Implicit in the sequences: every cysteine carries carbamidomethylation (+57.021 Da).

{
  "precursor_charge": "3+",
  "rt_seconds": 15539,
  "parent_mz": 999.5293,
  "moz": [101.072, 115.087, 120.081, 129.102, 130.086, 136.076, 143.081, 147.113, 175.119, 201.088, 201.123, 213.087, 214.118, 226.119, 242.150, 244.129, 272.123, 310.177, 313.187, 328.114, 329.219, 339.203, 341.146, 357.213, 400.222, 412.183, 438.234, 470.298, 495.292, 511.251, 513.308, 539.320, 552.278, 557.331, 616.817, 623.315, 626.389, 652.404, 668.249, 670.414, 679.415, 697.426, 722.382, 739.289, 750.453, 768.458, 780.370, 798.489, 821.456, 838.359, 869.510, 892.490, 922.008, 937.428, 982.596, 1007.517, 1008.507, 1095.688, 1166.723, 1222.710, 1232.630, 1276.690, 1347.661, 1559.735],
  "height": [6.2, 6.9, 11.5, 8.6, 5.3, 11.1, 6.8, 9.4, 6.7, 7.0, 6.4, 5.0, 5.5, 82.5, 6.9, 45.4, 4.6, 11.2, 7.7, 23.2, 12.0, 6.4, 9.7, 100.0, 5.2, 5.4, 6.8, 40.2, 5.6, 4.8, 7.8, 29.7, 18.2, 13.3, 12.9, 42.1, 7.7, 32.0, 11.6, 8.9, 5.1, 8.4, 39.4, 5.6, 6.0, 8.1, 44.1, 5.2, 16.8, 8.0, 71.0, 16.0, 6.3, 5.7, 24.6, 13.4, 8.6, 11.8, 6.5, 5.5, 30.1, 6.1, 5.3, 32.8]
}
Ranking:
* [Carbamyl]-TVLLSLQALLAAAEPDDPQDAVVANQYK, probability 99%
Modified residues: carbamylation on the N-terminus
Calculated mass: 2995.5502 Da
Mass error: +5.3 ppm
Share of listed intensity explained: 89%
Protein match: Ubiquitin-conjugating enzyme E2 K (UBE2K, P61086)
Position in protein: 108-135
Measured neutral mass: 2995.566 Da
Residues the ladder does not order: T1-V2, Q7-A8, A12-E14, P15-D16, P18-Q19
Assignments:
m/z 101.072: immonium Q
m/z 115.087: AA-28 internal
m/z 129.102: y1-18
m/z 130.086: y1-17
m/z 136.076: immonium Y
m/z 143.081: AA internal
m/z 147.113: y1
m/z 201.088: AE internal
m/z 201.123: LS internal
m/z 213.087: PD internal
m/z 214.118: AAA internal
m/z 226.119: b2-18
m/z 242.150: LQ internal
m/z 244.129: b2
m/z 272.123: AAE internal
m/z 310.177: y2
m/z 313.187: LQA internal
m/z 328.114: PDD internal
m/z 329.219: a3
m/z 339.203: b3-18
m/z 341.146: DPQ internal
m/z 357.213: b3
m/z 400.222: SLQA internal
m/z 412.183: PQDA internal
m/z 438.234: y3
m/z 470.298: b4
m/z 511.251: PQDAV internal
m/z 539.320: b5-18
m/z 552.278: y4
m/z 557.331: b5
m/z 616.817: y11^2
m/z 623.315: y5
m/z 652.404: b6-18
m/z 668.249: PDDPQD internal
m/z 670.414: b6
m/z 722.382: y6
m/z 780.370: y14^2
m/z 821.456: y7
m/z 869.510: b8
m/z 892.490: y8
m/z 982.596: b9
m/z 1007.517: y9
m/z 1095.688: b10
m/z 1166.723: b11
m/z 1232.630: y11
m/z 1347.661: y12
m/z 1559.735: y14

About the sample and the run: The sample derives from Homo sapiens. Experimental condition: material: cell line; strain: SNU119. Digestion enzyme: trypsin. MS2 fragmentation method: HCD.